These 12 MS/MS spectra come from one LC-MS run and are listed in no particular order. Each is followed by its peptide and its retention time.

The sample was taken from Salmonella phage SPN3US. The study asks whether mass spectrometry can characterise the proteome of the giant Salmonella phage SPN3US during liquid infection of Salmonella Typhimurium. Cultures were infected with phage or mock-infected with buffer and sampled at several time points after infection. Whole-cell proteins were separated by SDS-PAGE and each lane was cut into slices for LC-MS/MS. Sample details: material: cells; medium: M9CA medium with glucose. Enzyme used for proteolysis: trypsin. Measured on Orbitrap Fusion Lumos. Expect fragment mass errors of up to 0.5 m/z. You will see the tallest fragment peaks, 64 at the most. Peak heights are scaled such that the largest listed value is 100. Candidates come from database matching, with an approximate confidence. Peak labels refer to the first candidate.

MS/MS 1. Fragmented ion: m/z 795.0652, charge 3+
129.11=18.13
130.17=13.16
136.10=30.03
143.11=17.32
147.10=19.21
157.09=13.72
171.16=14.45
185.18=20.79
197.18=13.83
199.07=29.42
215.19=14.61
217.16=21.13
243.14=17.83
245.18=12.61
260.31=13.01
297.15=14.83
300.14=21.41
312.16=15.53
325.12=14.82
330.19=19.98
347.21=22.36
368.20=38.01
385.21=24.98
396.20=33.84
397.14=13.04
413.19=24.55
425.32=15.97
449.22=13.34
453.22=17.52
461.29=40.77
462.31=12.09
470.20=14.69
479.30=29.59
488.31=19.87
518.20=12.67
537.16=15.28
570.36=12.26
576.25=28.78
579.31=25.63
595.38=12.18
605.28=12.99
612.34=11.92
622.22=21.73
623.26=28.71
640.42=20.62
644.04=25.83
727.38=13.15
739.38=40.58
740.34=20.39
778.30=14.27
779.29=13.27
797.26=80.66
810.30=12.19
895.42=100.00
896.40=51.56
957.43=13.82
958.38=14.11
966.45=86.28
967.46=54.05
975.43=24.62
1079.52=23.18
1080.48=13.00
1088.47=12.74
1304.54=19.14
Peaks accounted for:
895.42: y8
966.45: y9
967.46: y9 M+1
896.40: y8 M+1
461.29: y4
739.38: y6
396.20: b5-NH3
136.10: Imm-Y
576.25: y5
623.26: b8-NH3
579.31: b13-H2O^2+
385.21: a5
975.43: b11
413.19: b5
1079.52: y10
347.21: y3
622.22: b8-H2O
300.14: b4
640.42: b8
740.34: y6 M+1
330.19: y3-NH3
147.10: y1
1304.54: b14
129.11: b2 or y1-H2O
243.14: b3 or y2-NH3
453.22: b6-NH3
470.20: b6
778.30: y14^2+ or y7-H2O
958.38: b11-NH3
957.43: y18^2+ or b11-H2O
727.38: b9
260.31: y2
1080.48: y10 M+1
1088.47: b12
810.30: b10-H2O
462.31: y4 M+1
612.34: a8
ID: AGNGLGGLSTM(+15.99)LSEIAVGYDNSLK
Estimated confidence: 0.99
RT (min): 94.5

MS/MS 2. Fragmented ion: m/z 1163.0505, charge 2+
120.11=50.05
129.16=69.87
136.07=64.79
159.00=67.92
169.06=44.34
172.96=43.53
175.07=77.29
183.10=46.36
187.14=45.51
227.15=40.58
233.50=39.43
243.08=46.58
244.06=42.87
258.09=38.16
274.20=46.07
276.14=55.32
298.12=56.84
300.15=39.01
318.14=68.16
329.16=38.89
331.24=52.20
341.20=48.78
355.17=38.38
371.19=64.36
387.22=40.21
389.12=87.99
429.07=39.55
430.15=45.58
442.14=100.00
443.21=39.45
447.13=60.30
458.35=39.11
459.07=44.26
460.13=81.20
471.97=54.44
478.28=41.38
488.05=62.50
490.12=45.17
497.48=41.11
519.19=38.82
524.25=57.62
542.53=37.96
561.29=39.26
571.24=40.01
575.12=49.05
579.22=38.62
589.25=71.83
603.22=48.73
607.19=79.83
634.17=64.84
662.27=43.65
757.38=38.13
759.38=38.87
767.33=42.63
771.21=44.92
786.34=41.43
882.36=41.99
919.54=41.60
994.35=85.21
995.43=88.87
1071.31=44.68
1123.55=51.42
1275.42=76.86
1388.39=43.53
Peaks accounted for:
442.14: b5-H2O
389.12: b4
460.13: b5
607.19: b6
1275.42: y11
589.25: b6-H2O
318.14: b3
634.17: y5
276.14: y2
120.11: Imm-F
187.14: b2
771.21: y6
1071.31: y9
169.06: b2-H2O
443.21: b5-H2O M+1
519.19: y4
ID: SVMAAFMQALGFTAQHDGWEK
Estimated confidence: 0.90
RT (min): 112.0

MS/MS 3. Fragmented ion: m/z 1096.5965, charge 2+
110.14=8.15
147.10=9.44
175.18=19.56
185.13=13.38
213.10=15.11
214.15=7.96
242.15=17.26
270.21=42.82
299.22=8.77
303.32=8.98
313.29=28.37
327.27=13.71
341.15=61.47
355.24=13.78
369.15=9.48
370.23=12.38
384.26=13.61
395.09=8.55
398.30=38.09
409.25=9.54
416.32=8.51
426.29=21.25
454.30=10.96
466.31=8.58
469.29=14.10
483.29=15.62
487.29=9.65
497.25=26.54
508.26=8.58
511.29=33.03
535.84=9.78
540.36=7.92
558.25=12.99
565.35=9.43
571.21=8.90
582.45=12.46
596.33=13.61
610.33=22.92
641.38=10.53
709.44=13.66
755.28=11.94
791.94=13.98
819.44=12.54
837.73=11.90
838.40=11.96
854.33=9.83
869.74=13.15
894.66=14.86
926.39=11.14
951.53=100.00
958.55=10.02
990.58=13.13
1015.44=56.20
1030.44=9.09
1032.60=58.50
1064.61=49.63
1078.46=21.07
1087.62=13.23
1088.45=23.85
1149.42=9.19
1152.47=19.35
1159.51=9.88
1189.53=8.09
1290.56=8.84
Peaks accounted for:
341.15: b4
1015.44: y9
270.21: b3
398.30: y3-H2O
511.29: b6
610.33: b7
426.29: a5
175.18: y1
1152.47: y10
242.15: a3
483.29: a6
213.10: b2
469.29: y4-H2O
791.94: y14^2+
709.44: b8
185.13: a2
1087.62: parent-H2O^2+
990.58: y19^2+
558.25: y5
819.44: y7
838.40: b9
454.30: b5
1159.51: b12-H2O
487.29: y4
416.32: y3
110.14: Imm-H
540.36: y5-H2O
ID: VLGAIGVVETTHPVNM(+15.99)AALQR
Estimated confidence: 0.99
RT (min): 63.8

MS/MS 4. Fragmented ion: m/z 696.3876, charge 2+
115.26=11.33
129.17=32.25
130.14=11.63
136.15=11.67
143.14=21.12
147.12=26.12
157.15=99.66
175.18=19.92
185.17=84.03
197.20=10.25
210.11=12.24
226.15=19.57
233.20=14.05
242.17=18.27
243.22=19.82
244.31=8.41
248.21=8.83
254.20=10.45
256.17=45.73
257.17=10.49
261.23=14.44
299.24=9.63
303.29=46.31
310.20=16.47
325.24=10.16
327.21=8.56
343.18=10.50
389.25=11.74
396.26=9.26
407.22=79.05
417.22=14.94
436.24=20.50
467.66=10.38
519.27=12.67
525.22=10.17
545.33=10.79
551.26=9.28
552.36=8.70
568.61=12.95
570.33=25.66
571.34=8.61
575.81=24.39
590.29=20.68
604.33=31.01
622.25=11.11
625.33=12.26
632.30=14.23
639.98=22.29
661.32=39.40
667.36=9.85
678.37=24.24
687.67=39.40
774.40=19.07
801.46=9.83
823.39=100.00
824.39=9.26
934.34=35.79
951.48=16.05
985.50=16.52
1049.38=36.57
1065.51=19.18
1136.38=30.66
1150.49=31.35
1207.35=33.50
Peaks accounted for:
823.39: y7
157.15: a2
185.17: b2
407.22: y3
256.17: b3
687.67: parent-H2O^2+
129.17: y1-H2O
604.33: y11^2+
147.12: y1
570.33: y4
639.98: y12^2+
1065.51: y9
985.50: b10
310.20: y2
951.48: y8
389.25: y3-H2O
136.15: Imm-Y
299.24: a4
551.26: b6-H2O
824.39: y7 M+1
571.34: y4 M+1
327.21: b4
ID: LAAANKPGVYPYK
Estimated confidence: 0.99
RT (min): 40.0

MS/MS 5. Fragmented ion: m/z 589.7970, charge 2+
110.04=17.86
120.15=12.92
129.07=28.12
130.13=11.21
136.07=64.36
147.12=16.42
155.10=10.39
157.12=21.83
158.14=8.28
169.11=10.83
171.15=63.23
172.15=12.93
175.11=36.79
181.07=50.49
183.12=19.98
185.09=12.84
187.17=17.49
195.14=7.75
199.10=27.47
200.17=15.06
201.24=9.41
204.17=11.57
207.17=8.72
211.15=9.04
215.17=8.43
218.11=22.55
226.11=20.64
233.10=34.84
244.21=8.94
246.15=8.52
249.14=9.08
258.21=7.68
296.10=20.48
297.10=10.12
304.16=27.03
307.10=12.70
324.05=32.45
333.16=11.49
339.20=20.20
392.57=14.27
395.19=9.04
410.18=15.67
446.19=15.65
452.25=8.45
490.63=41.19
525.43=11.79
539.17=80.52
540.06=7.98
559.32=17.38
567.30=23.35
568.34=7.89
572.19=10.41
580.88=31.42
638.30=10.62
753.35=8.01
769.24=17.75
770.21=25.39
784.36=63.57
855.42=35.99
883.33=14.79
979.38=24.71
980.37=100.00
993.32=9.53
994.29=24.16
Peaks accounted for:
784.36: y7
855.42: y8
324.05: b2
580.88: parent-H2O^2+
129.07: y1-H2O
218.11: y2
296.10: a2
559.32: y5
147.12: y1
446.19: y4
333.16: y3
395.19: b3
ID: YC(+57.02)APQIIDAK
Estimated confidence: 0.99
RT (min): 47.4

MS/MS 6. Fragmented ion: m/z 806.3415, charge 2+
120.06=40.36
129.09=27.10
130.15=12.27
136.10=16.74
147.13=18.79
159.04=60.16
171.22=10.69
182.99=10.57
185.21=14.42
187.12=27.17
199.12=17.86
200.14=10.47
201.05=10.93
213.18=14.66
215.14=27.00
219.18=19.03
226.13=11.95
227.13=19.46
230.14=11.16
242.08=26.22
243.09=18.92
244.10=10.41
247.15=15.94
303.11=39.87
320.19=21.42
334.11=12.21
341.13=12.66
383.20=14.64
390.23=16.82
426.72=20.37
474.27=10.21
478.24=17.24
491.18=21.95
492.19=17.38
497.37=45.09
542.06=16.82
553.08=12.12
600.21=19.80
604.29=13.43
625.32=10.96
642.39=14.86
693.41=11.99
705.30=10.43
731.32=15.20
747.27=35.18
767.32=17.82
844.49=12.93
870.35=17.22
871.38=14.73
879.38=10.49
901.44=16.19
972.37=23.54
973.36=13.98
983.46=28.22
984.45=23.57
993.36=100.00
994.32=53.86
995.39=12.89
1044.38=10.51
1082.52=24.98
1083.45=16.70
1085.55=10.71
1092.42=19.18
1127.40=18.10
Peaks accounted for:
159.04: Imm-W
120.06: Imm-F
303.11: y2-NH3
747.27: b6
320.19: y2 or a3
600.21: b5
219.18: b2
1127.40: y9
201.05: b2-H2O
1044.38: b9
ID: AFEHDFPEATFWD
Estimated confidence: 0.99
RT (min): 81.5

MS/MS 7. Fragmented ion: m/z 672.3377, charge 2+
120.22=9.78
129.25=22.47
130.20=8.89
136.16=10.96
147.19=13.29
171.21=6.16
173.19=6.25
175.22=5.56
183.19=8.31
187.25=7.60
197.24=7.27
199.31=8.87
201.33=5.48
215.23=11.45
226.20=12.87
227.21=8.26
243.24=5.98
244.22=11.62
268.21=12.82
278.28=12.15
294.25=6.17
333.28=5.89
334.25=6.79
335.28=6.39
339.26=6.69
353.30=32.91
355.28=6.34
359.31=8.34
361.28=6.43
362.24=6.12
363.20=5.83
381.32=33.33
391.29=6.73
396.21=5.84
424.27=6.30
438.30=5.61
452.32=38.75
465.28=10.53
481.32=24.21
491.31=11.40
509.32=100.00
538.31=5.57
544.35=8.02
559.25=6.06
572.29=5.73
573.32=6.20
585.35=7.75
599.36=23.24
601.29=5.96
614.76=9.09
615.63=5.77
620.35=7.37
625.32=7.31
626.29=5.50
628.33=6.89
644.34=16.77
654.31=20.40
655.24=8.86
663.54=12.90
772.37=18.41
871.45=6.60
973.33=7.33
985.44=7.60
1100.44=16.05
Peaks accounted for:
599.36: b10^2+
129.25: y1-H2O
772.37: y6
1100.44: y9
147.19: y1
663.54: parent-H2O^2+
226.20: b2-H2O
278.28: y2
244.22: b2
120.22: Imm-F
614.76: y10^2+
359.31: b3
544.35: a5
985.44: y8
625.32: y5
391.29: y3
871.45: y7
572.29: b5
538.31: y4
ID: DKDNVFSFIMK
Estimated confidence: 0.99
RT (min): 79.0

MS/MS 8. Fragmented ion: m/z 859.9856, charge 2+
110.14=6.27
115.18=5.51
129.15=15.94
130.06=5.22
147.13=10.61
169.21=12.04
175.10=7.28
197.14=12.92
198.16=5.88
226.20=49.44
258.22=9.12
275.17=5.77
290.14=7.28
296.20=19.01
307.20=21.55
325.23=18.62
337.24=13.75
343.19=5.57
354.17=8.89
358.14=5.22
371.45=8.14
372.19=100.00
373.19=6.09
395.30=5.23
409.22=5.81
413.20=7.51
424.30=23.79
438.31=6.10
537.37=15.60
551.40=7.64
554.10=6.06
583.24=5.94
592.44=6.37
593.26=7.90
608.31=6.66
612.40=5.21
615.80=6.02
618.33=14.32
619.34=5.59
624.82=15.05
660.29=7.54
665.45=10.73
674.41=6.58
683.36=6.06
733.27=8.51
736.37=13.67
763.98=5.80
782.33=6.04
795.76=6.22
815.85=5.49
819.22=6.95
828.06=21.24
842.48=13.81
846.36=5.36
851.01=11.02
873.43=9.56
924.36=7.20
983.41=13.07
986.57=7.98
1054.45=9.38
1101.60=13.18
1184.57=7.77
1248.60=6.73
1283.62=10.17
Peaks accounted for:
372.19: y3
226.20: b2
424.30: b4
307.20: b3-H2O
325.23: b3
129.15: y1-H2O
537.37: b5
624.82: b11^2+
618.33: y5
736.37: b7
1101.60: b10
983.41: y8
851.01: parent-H2O^2+
665.45: b6
147.13: y1
873.43: b8
1054.45: y9
258.22: y2-NH3
354.17: y3-H2O
733.27: y6
986.57: b9
1248.60: b11
674.41: b12^2+
110.14: Imm-H
373.19: y3 M+1
275.17: y2
619.34: y5 M+1
846.36: y7
ID: KPVVLQAHLDM(+15.99)VPQK
Estimated confidence: 0.98
RT (min): 46.7

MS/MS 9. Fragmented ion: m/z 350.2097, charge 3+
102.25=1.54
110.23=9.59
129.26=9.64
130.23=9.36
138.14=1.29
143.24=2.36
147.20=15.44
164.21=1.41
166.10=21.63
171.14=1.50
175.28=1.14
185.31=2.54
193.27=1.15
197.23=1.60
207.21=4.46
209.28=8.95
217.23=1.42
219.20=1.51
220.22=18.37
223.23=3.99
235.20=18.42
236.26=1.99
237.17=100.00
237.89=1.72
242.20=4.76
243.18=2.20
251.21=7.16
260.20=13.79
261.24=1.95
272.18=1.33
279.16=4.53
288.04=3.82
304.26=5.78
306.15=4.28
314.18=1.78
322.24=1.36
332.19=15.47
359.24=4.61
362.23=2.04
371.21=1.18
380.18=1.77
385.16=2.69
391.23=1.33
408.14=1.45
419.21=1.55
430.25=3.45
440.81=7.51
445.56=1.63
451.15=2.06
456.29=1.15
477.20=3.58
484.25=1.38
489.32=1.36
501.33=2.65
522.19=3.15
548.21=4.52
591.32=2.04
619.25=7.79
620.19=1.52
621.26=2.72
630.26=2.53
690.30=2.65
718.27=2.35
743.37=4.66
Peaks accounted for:
147.20: y1
260.20: y2
110.23: Imm-H
619.25: b6
440.81: y8^2+
251.21: y5^2+
743.37: y7
359.24: y3
548.21: b5
306.15: b3
430.25: y4
501.33: y5
690.30: b7
630.26: y6
620.19: b6 M+1
ID: APHLEAAVLK
Estimated confidence: 0.99
RT (min): 43.9

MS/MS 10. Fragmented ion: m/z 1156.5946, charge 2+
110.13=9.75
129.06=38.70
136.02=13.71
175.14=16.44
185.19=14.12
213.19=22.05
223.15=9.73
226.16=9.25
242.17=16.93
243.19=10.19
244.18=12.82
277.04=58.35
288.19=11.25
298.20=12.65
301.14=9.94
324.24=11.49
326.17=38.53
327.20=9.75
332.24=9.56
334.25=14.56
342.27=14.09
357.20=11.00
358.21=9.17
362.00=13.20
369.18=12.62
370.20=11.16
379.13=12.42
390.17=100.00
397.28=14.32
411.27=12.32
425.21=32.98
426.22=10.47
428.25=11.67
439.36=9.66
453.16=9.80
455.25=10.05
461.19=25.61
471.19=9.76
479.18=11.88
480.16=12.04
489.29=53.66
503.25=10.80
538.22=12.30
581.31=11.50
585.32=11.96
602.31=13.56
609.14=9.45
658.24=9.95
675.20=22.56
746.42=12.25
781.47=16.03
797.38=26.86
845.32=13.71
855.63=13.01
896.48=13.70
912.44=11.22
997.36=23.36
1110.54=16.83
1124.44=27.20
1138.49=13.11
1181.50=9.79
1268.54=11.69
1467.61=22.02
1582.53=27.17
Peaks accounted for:
390.17: b3
277.04: b2
489.29: b4
1582.53: y15
797.38: y7
461.19: a4
997.36: y9
1467.61: y14
1110.54: y10
175.14: y1
845.32: b7
896.48: y8
602.31: b5
362.00: a3 or y3-NH3
379.13: y3
480.16: y4
1268.54: y12
581.31: y5
912.44: y17^2+
1181.50: y11
471.19: b4-H2O
ID: M(+15.99)ELVLKDAQSALTVSETTFGR
Estimated confidence: 0.99
RT (min): 79.8

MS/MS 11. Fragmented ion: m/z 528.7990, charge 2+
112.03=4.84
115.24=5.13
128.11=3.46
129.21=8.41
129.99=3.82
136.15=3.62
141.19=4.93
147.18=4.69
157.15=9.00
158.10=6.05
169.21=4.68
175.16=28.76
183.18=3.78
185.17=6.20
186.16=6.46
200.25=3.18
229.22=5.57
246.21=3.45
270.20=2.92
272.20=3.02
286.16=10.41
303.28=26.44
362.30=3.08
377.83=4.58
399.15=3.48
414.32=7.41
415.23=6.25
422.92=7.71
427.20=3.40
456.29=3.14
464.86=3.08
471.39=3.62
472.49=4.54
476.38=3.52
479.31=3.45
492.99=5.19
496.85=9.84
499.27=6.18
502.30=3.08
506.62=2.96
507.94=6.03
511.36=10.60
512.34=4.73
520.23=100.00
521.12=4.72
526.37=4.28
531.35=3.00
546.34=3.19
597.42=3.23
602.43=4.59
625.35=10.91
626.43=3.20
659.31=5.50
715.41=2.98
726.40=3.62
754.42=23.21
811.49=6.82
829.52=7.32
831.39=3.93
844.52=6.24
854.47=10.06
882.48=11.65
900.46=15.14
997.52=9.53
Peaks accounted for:
520.23: parent-H2O^2+
175.16: y1
303.28: y3
754.42: b7
900.46: y9
882.48: b9
625.35: b6
286.16: y3-NH3
854.47: a9
157.15: y1-H2O
129.21: a1
414.32: y4-H2O
829.52: y8
229.22: y2-NH3
602.43: y6
526.37: b5
726.40: a7
246.21: y2
427.20: a4
597.42: a6
626.43: b6 M+1
200.25: a2
531.35: y5
715.41: y7
ID: RANIAVEGAR
Estimated confidence: 0.98
RT (min): 36.5

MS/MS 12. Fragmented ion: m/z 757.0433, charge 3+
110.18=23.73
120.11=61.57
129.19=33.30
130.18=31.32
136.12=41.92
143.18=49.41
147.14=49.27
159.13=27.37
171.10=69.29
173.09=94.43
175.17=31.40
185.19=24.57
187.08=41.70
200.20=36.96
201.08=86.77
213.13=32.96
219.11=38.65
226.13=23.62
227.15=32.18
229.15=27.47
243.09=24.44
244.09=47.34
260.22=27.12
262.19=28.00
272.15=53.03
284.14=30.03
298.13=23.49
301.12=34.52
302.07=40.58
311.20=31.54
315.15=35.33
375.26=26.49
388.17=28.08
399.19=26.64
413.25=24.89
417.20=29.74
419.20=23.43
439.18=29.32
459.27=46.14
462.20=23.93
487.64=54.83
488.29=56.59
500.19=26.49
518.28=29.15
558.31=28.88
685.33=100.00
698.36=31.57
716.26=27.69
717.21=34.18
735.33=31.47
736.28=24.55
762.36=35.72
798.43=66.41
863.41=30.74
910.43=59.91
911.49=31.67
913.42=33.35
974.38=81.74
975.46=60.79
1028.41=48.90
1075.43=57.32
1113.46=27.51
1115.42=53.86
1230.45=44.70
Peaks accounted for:
173.09: a2
201.08: b2
974.38: y9
120.11: Imm-F
975.46: y9 M+1
272.15: b3
147.14: y1
244.09: a3
459.27: y4
136.12: Imm-Y
762.36: y7
735.33: b7
417.20: b4-H2O
439.18: y8^2+
518.28: b5-H2O
558.31: y5
388.17: y3
260.22: y2
243.09: y2-NH3
ID: SLAYTQAVFAQDPDGM(+15.99)VAQIK
Estimated confidence: 0.99
RT (min): 71.0